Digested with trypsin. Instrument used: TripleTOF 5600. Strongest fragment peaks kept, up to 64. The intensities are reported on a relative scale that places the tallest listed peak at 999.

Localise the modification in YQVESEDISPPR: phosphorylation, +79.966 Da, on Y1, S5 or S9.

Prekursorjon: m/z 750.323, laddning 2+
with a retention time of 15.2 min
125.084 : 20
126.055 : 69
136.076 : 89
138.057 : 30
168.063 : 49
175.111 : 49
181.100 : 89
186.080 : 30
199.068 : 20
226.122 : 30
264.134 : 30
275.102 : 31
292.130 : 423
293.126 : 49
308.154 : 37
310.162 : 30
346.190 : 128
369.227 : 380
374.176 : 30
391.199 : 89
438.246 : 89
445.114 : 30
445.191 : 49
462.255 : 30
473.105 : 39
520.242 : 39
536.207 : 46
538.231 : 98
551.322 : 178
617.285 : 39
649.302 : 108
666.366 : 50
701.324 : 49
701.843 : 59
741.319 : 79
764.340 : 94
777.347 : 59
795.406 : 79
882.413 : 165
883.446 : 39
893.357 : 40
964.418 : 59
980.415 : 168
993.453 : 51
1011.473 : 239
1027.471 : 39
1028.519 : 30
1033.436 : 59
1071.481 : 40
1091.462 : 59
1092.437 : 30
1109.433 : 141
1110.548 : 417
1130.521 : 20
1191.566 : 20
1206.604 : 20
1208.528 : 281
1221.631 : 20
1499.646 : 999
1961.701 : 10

Site: S9. Peptide: YQVESEDIS[Phospho]PPR. The site that agrees with y_5 at 649.302, y_6 at 764.340 and b_8 at 964.418 is S9 and not S5. b_2 at 292.130, y_8 at 980.415 and y_10 at 1208.528 can be explained by S9 but not by Y1.

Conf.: 99%
Marked peaks: prec (1499.65); b_2 (292.13); y_10-H3PO4 (1110.55); y_3 (369.23); y_10 (1208.53); y_9-H3PO4 (1011.47); y_5-H3PO4 (551.32); y_8 (980.42); y_9 (1109.43); y_5 (649.30); y_6 (764.34); Imm-Y (136.08); b_3 (391.20); y_4-H3PO4 (438.25); prec-H2O^2+ (741.32); y_7-H3PO4 (795.41); y_9-H2O (1091.46); b_8 (964.42); b_9-H3PO4 (1033.44); y_6-H3PO4 (666.37); int(VESE) (445.19); prec-H3PO4^2+ (701.32); b_4 (520.24); b_2-NH3 (275.10); a_2 (264.13); b_3-NH3 (374.18); y_9-NH3 (1092.44); b_10-H3PO4 (1130.52)